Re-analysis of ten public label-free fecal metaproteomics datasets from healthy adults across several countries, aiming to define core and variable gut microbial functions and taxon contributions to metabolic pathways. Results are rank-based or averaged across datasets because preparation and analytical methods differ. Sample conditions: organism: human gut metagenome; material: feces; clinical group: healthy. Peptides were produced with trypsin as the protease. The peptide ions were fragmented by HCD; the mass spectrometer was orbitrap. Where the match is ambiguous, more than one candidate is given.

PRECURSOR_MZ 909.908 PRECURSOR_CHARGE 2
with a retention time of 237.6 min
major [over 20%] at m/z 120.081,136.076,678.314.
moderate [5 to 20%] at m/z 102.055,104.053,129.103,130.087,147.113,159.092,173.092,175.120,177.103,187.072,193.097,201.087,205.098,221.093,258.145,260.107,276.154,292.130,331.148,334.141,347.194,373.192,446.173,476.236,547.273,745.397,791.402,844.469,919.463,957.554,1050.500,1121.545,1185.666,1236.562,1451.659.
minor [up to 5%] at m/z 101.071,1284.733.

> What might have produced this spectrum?
YGFGSADAMQIMAEAEK, probability 99%

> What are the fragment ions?
Imm-Q (101.071), Imm-E (102.055), Imm-M (104.053), Imm-F (120.081), y1-H2O (129.103), y1-NH3 (130.087), Imm-Y (136.076), y1 (147.113), int(GF-CO) (177.103), int(AD) (187.072), a2 (193.097), int(GF) (205.098), b2 (221.093), y2-H2O (258.145), int(MQ) (260.107), y2 (276.154), int(FGS) (292.130), y3 (347.194), int(MQI) (373.192), int(DAMQ) (446.173), y4 (476.236), y5 (547.273), y6 (678.314), y7 (791.402), y8 (919.463), y9 (1050.500), y10 (1121.545), y11 (1236.562), y14 (1451.659)
Likely co-fragmented peptide: AEFGEVDILVNNAGITR (2+, m/z 909.48): y1 (175.120), b2 (201.087), y7 (745.397), y8 (844.469), y9 (957.554), y11 (1185.666), y12 (1284.733)